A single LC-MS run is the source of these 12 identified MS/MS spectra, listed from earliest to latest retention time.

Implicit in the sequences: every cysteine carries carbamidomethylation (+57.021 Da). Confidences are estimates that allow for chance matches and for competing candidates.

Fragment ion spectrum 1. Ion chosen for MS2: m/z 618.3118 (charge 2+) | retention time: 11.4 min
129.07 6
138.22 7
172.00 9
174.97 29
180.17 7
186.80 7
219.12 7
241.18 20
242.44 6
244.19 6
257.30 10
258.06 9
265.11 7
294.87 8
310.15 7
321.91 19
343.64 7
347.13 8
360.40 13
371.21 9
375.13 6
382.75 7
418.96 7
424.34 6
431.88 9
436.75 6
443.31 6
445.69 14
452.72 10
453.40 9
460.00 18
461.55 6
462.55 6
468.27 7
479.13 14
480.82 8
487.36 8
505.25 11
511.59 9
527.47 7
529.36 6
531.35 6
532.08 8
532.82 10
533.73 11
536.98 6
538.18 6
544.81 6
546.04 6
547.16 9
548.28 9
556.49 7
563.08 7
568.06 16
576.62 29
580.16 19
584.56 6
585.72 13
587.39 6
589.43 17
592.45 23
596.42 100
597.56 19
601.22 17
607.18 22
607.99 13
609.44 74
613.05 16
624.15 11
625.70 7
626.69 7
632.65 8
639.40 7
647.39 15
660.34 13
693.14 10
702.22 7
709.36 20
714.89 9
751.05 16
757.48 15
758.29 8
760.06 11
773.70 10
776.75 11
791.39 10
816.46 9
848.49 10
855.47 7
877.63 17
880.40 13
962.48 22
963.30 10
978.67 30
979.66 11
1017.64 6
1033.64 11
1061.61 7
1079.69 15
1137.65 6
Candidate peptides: {"TRTTEAMGNVR": 0.99}
Explained peaks: {"prec-18^2+": 609.44, "y9": 978.67, "y5": 576.62, "b9": 962.48, "b2-17": 241.18, "y8": 877.63, "b5": 589.43, "y10^2+": 568.06, "y6": 647.39, "b6": 660.34, "y9 iso1": 979.66, "b9 iso1": 963.30, "b8": 848.49, "b7": 791.39, "y2-17": 257.30, "b10": 1061.61, "b4-17": 443.31}

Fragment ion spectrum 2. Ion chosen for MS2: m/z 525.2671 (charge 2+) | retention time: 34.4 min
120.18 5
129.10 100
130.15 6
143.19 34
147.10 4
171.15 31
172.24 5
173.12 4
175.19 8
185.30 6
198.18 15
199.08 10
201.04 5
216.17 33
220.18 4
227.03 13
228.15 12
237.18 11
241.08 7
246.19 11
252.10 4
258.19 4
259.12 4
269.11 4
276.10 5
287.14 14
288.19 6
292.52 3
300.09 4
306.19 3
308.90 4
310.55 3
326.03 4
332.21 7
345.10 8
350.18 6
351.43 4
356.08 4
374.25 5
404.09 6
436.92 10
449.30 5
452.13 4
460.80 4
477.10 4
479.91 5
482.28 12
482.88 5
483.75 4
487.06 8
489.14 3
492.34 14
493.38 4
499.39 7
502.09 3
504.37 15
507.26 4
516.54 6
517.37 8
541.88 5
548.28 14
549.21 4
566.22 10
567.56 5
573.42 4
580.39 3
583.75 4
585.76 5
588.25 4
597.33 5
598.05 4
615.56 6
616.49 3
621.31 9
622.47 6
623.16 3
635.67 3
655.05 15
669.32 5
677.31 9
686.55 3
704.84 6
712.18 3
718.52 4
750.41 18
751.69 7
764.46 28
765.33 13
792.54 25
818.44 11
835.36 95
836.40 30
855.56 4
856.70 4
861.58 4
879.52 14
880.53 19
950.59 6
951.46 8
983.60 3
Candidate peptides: {"VAEEEFVAR": 0.90}
Explained peaks: {"a2": 143.19, "b2": 171.15, "y6": 750.41, "y7": 879.52, "y4": 492.34, "y2": 246.19, "y5": 621.31, "a6": 677.31, "y1": 175.19, "y8": 950.59, "immonium F": 120.18, "y4 iso1": 493.38}

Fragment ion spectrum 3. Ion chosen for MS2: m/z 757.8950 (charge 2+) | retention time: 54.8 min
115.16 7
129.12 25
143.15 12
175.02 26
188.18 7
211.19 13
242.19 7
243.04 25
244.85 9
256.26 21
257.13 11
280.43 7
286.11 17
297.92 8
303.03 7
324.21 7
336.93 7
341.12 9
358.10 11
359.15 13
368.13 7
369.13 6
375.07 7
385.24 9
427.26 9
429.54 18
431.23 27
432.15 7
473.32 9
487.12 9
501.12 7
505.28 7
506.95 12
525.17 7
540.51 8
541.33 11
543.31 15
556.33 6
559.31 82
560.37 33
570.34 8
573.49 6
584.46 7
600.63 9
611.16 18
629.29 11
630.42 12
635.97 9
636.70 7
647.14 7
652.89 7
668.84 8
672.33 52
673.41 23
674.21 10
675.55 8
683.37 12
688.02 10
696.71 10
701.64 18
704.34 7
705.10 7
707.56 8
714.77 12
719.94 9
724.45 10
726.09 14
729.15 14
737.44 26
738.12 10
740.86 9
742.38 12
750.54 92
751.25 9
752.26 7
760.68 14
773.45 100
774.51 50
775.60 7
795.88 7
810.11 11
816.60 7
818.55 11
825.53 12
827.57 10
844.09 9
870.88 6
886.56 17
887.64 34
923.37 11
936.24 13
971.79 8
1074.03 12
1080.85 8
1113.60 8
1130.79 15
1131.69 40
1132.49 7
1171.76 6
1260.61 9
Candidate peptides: {"AALEDELTLQQQR": 0.99}
Explained peaks: {"y6": 773.45, "y4": 559.31, "y5": 672.33, "y6 iso1": 774.51, "y4 iso1": 560.37, "y3": 431.23, "y1": 175.02, "y5 iso1": 673.41, "b3": 256.26, "y7": 886.56, "y10^2+": 630.42, "b2": 143.15, "b7": 742.38, "b6": 629.29, "y4-18": 541.33, "b7-18": 724.45, "b4": 385.24, "y9-17": 1113.60, "y3 iso1": 432.15, "a2": 115.16}

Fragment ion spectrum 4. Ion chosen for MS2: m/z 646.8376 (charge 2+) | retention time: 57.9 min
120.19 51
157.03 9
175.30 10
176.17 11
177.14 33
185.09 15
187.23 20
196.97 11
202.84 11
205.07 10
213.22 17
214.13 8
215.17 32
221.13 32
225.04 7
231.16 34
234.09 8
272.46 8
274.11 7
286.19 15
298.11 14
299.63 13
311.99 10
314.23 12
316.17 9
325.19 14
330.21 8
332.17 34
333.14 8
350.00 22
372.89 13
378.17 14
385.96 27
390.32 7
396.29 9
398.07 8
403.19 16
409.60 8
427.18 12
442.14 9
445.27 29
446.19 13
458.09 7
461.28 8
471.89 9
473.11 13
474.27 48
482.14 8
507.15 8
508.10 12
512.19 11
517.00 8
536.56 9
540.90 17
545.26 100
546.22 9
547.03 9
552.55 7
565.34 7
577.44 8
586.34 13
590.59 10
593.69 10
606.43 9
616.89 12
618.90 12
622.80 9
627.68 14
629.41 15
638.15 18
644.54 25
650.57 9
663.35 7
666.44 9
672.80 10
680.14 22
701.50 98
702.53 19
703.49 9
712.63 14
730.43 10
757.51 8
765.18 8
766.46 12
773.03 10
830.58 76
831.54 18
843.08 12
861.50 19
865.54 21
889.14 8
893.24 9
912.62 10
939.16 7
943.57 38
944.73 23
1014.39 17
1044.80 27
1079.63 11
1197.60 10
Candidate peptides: {"FTTLEGVAAPMR": 0.99}
Explained peaks: {"y5": 545.26, "y7": 701.50, "y8": 830.58, "y4": 474.27, "y9": 943.57, "b3-18": 332.17, "b2-18": 231.16, "a2": 221.13, "b4-18": 445.27, "y10": 1044.80, "y6": 644.54, "y9 iso1": 944.73, "y7 iso1": 702.53, "prec-18^2+": 638.15, "y8 iso1": 831.54, "y3": 403.19, "b7-18": 730.43, "y1": 175.30, "y5 iso1": 546.22}

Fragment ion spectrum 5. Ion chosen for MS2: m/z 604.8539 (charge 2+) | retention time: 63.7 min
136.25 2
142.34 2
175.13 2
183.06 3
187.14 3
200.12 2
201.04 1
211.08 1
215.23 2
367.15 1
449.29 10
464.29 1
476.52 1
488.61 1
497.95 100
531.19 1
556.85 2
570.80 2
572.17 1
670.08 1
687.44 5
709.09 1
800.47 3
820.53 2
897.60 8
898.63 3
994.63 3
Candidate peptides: {"LTPPLGVLQDR": 0.99}
Explained peaks: {"y9^2+": 497.95, "y8^2+": 449.29, "y8": 897.60, "y6": 687.44, "y9": 994.63, "y7": 800.47, "a2": 187.14, "y8 iso1": 898.63, "y1": 175.13, "b2": 215.23}

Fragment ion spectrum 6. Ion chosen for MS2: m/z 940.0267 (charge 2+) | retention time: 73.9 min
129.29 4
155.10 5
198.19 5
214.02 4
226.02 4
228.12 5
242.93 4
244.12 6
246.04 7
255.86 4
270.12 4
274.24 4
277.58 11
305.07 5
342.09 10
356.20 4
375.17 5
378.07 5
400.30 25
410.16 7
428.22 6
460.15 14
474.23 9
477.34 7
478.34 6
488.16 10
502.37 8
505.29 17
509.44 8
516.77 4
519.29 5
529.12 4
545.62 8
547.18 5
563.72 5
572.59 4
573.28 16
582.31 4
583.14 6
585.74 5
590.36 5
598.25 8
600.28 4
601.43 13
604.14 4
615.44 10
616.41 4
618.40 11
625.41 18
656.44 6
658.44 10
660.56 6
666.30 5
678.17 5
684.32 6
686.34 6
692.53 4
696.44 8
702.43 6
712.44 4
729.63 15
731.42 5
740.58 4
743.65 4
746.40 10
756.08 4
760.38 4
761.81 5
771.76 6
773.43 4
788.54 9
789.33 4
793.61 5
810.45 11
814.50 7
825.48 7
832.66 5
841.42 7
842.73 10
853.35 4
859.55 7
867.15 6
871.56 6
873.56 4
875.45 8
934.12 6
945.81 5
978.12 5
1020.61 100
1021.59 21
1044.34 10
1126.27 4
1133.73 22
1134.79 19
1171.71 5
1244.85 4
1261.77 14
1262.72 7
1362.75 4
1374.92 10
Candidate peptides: {"VGANYLQLPINAPQPGVK": 0.99}
Explained peaks: {"y10": 1020.61, "y4": 400.30, "y11": 1133.73, "y10 iso1": 1021.59, "y11 iso1": 1134.79, "y6": 625.41, "b5": 505.29, "y12": 1261.77, "b6-17": 601.43, "y8": 810.45, "b6": 618.40, "b7": 746.40, "y13": 1374.92, "b5-17": 488.16, "b4": 342.09, "y7": 696.44, "y12 iso1": 1262.72, "b8": 859.55, "b8-18": 841.42, "a5": 477.34, "a6": 590.36, "b6-18": 600.28}

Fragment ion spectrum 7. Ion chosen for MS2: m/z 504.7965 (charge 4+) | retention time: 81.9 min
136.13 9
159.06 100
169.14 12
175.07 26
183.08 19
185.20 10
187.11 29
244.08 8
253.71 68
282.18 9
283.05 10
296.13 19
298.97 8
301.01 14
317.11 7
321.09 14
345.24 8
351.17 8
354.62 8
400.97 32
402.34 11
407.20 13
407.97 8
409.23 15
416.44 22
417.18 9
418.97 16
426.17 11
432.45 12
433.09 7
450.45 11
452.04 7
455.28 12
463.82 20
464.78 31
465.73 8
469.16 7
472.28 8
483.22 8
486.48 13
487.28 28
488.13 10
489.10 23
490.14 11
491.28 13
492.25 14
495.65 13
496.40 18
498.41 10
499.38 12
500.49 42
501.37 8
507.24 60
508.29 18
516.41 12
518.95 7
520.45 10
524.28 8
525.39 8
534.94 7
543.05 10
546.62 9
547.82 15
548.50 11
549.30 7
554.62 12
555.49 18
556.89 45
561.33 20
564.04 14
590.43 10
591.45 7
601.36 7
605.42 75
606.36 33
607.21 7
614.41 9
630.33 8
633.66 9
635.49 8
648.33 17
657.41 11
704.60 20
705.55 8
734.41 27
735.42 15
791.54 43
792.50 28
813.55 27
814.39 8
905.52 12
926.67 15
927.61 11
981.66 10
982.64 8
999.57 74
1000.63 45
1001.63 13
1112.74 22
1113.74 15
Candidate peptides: {"SVSLHPLPPAILSVVPAYR": 0.99}
Explained peaks: {"a2": 159.06, "y5": 605.42, "b10": 999.57, "y4^2+": 253.71, "b10 iso1": 1000.63, "b11^2+": 556.89, "y7": 791.54, "y5 iso1": 606.36, "b9^2+": 464.78, "b2": 187.11, "y7 iso1": 792.50, "b7": 734.41, "b8-18": 813.55, "y1": 175.07, "b11": 1112.74, "b8^2+": 416.44, "y6": 704.60, "b7 iso1": 735.42, "y3": 409.23, "b11 iso1": 1113.74, "b2-18": 169.14, "immonium Y": 136.13, "b8-18 iso1": 814.39, "b5": 524.28, "y6 iso1": 705.55}

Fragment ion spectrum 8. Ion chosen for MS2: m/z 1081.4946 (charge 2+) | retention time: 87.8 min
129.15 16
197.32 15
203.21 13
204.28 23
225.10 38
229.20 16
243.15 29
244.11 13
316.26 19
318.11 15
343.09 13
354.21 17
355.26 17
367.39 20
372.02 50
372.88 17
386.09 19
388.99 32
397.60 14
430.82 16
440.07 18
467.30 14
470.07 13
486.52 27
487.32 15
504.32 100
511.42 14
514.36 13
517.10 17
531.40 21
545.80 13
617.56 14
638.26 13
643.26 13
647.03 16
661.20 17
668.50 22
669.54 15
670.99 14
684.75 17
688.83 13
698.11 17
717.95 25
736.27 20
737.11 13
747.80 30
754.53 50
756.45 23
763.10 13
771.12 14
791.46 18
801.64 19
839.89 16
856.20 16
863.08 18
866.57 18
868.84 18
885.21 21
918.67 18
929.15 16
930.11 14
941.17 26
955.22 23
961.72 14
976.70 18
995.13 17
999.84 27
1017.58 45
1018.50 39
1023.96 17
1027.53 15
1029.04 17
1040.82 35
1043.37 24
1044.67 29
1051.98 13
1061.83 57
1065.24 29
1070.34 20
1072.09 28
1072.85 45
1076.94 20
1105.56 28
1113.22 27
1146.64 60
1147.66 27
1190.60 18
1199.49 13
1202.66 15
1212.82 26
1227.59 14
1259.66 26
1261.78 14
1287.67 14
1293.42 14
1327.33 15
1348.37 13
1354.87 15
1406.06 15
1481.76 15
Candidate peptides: {"EIELDDGMIEVDDAIDANGK": 0.99}
Explained peaks: {"y5": 504.32, "y11": 1146.64, "b3": 372.02, "b7-18": 754.53, "y10": 1017.58, "prec-18^2+": 1072.85, "b2-18": 225.10, "y4": 388.99, "b2": 243.15, "y11 iso1": 1147.66, "y12": 1259.66, "y2": 204.28, "b3 iso1": 372.88, "b3-18": 354.21, "y1-18": 129.15, "y3": 318.11, "y6": 617.56, "b4-18": 467.30}

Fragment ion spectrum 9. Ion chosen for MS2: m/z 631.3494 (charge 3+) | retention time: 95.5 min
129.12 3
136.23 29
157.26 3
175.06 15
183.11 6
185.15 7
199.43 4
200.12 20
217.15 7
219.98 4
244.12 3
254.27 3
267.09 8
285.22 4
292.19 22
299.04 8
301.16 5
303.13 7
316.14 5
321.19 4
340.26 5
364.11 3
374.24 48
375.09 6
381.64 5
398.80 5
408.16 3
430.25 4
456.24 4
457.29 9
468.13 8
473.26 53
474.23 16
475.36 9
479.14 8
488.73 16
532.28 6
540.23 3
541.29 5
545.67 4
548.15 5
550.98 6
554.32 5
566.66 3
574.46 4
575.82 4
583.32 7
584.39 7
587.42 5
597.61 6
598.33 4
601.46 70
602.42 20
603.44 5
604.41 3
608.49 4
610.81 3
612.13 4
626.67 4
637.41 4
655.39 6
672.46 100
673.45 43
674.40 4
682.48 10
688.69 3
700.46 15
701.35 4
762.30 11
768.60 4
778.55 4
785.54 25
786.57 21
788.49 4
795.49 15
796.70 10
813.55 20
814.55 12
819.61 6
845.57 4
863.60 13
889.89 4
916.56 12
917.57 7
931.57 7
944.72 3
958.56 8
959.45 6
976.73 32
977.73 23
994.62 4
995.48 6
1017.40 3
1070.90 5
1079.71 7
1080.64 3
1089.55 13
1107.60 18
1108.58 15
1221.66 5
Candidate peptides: {"ETDKLLIYMLAQVAQR": 0.99}
Explained peaks: {"y6": 672.46, "y5": 601.46, "y4": 473.26, "y3": 374.24, "y6 iso1": 673.45, "b8": 976.73, "immonium Y": 136.23, "y7": 785.54, "b8 iso1": 977.73, "y5 iso1": 602.42, "b7": 813.55, "b9": 1107.60, "b8^2+": 488.73, "y1": 175.06, "b9 iso1": 1108.58, "b6": 700.46, "b14^2+ or b7-18": 795.49, "y8": 916.56, "b7 iso1": 814.55, "b6-18": 682.48, "b4-17": 457.29, "b8-18": 958.56, "y8 iso1": 917.57, "y9": 1079.71, "y3 iso1": 375.09, "y6-17": 655.39, "b8-18 iso1": 959.45, "b5": 587.42, "b9^2+": 554.32, "b6 iso1": 701.35, "y9 iso1": 1080.64}

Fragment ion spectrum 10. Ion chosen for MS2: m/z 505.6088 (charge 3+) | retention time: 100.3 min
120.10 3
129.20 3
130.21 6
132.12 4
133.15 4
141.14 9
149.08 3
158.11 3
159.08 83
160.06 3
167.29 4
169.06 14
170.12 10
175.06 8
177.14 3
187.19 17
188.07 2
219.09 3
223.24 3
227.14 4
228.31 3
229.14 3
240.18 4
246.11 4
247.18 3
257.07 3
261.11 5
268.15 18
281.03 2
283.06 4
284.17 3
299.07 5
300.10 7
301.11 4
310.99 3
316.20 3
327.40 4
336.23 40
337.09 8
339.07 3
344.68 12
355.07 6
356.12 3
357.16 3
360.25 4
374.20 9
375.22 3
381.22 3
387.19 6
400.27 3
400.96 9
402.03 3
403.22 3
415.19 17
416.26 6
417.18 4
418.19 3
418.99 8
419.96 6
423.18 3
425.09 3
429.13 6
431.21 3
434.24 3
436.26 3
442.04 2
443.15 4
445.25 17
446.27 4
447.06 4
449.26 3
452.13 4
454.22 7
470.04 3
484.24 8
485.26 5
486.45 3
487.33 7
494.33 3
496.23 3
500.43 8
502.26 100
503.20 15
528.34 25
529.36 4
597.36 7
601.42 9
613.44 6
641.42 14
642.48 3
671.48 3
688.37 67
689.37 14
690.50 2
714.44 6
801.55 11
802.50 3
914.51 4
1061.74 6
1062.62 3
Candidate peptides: {"DAPAVFLLWGAQAR": 0.99}
Explained peaks: {"y5": 502.26, "immonium W": 159.08, "y6": 688.37, "y4": 445.25, "b2": 187.19, "y5 iso1": 503.20, "b2-18": 169.06, "y6 iso1": 689.37, "y6^2+": 344.68, "y7": 801.55, "y3": 374.20, "b6": 601.42, "y5-18": 484.24, "y1": 175.06, "b5": 454.22, "b7": 714.44, "y4 iso1": 446.27, "y8": 914.51, "y2": 246.11, "y7 iso1": 802.50, "b5-18": 436.26, "y2-17": 229.14, "y3 iso1": 375.22, "immonium F": 120.10, "y1-17": 158.11}

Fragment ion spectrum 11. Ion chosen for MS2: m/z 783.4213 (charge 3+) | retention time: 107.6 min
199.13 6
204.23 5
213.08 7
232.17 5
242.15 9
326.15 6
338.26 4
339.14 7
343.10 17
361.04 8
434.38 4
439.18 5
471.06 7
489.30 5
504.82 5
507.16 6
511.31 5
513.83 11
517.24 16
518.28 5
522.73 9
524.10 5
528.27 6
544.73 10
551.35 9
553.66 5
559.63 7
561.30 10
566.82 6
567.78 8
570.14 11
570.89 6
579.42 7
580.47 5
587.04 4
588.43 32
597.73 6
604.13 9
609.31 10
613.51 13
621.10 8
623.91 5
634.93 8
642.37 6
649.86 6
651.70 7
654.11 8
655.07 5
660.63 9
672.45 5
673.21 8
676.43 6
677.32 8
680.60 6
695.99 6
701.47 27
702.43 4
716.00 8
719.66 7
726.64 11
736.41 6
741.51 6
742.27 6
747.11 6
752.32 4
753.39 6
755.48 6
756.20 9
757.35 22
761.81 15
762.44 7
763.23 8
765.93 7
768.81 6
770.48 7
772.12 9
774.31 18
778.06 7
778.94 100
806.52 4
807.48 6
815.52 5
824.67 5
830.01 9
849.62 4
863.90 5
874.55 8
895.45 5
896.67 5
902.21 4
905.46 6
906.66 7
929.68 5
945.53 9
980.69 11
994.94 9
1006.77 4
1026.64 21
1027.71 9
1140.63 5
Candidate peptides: {"DGSTPAPLQLVENPDILATIAGR": 0.99}
Explained peaks: {"y6": 588.43, "y7": 701.47, "y10": 1026.64, "b4-18": 343.10, "y5": 517.24, "b10": 980.69, "y10^2+": 513.83, "y19^2+": 994.94, "y10 iso1": 1027.71, "b3-18": 242.15, "y14^2+": 741.51, "b6-18": 511.31, "y9": 929.68, "y5 iso1": 518.28, "y11": 1140.63, "y7 iso1": 702.43}

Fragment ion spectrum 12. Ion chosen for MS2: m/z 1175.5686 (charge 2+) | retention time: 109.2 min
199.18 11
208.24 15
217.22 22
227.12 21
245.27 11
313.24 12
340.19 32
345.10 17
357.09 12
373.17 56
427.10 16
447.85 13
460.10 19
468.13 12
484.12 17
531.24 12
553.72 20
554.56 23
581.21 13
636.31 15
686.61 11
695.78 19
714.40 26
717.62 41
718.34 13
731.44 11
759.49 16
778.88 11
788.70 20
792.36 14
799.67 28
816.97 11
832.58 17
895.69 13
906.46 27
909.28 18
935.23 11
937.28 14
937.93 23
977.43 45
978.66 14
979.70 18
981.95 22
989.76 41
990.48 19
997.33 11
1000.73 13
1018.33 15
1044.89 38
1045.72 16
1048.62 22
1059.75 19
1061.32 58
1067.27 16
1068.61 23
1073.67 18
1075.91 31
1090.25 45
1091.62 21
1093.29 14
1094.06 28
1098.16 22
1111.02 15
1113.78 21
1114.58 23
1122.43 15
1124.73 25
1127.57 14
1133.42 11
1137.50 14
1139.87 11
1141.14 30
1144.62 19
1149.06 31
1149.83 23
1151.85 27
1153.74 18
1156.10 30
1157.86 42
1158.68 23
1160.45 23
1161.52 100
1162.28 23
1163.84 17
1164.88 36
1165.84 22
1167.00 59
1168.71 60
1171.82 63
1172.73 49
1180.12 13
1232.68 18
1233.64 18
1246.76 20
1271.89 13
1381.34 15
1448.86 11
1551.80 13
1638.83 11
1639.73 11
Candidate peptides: {"MLQPELSGDFAALMEWADAVR": 0.99}
Explained peaks: {"y10": 1161.52, "prec-18^2+": 1167.00, "b3": 373.17, "y8": 977.43, "y9": 1090.25, "y18^2+": 989.76, "y6": 717.62, "a2": 217.22, "b2-18": 227.12, "y4": 460.10, "y11": 1232.68, "y3 or a3": 345.10, "y14": 1551.80, "b5-18": 581.21, "y5": 531.24, "y15 iso1": 1639.73, "y15": 1638.83, "b2": 245.27}

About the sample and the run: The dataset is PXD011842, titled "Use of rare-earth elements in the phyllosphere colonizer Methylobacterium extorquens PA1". Origin (species): Methylorubrum extorquens PA1. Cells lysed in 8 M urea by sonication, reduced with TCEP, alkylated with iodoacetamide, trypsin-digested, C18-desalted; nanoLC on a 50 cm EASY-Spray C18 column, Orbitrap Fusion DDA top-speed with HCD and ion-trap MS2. Protease: trypsin. Tandem mass spectra were obtained on Orbitrap Fusion by means of HCD fragmentation. MS2 resolution: low (0.5 m/z tolerance).